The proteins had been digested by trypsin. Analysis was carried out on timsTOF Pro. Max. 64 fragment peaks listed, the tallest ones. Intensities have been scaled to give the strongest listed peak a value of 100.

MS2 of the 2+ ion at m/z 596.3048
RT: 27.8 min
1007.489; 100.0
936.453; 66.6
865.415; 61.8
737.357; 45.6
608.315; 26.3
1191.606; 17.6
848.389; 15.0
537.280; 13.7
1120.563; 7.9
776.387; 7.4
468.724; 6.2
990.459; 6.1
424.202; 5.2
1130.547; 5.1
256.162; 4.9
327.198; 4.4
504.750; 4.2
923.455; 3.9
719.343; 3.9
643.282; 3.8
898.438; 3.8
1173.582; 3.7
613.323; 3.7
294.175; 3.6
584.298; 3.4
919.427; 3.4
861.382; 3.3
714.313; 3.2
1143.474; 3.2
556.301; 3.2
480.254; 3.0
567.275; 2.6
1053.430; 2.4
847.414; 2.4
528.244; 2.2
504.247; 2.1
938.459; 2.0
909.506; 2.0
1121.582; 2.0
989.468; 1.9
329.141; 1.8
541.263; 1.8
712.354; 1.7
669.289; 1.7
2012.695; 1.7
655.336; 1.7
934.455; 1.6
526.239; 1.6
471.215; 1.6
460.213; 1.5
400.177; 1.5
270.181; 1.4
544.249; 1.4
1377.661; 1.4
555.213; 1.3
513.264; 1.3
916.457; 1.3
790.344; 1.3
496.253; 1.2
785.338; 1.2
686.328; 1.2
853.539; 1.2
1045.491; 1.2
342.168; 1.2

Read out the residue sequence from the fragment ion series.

With a charge of 2+, the precursor at m/z 596.3048 amounts to 1190.595 Da as a neutral molecule.

Beginning at water plus a proton (19.018), read the y ions from the C-terminus:
y2 294.175: +275.157 = maybe F + K; order not shown
y3 480.254: +186.079 = W
y4 537.280: +57.026 = G
y5 608.315: +71.035 = A
y6 737.357: +129.042 = E
y7 865.415: +128.058 = Q
y8 936.453: +71.038 = A
y9 1007.489: +71.036 = A
y10 1120.563: +113.074 = L/I
Step from the final y ion to the whole peptide (MH+): 71.04 = A

From the N-terminus, the b series, with one proton (1.007) as its origin:
b ion 256.162: +255.155 = maybe R + V; order not shown
b ion 327.198: +71.036 = A
b ion 584.298: +257.100 = maybe A + W, or C(+57.02) + P, or E + Q; order not shown
b ion 655.336: +71.038 = A
b ion 712.354: +57.018 = G
b ion 898.438: +186.084 = W
b ion 1045.491: +147.053 = F
Last b -> MH+ - H2O (whole peptide): 128.10 = K

The match is ALAAQEAGWFK (calculated mass 1190.608 Da). These steps cannot tell L from I.

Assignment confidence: secure, 99%
Fragment ions:
  256.162 b3
  294.175 y2
  327.198 b4
  329.141 int(AQE)
  400.177 int(AAQE)
  424.202 y7-H2O^2+
  460.213 y8-NH3^2+
  468.724 y8^2+
  480.254 y3
  504.247 y9^2+
  537.280 y4
  556.301 a6
  567.275 b6-NH3
  584.298 b6
  608.315 y5
  655.336 b7
  712.354 b8
  719.343 y6-H2O
  737.357 y6
  847.414 y7-H2O
  848.389 y7-NH3
  865.415 y7
  898.438 b9
  919.427 y8-NH3
  936.453 y8
  989.468 y9-H2O
  990.459 y9-NH3
  1007.489 y9
  1045.491 b10
  1120.563 y10
  1191.606 precursor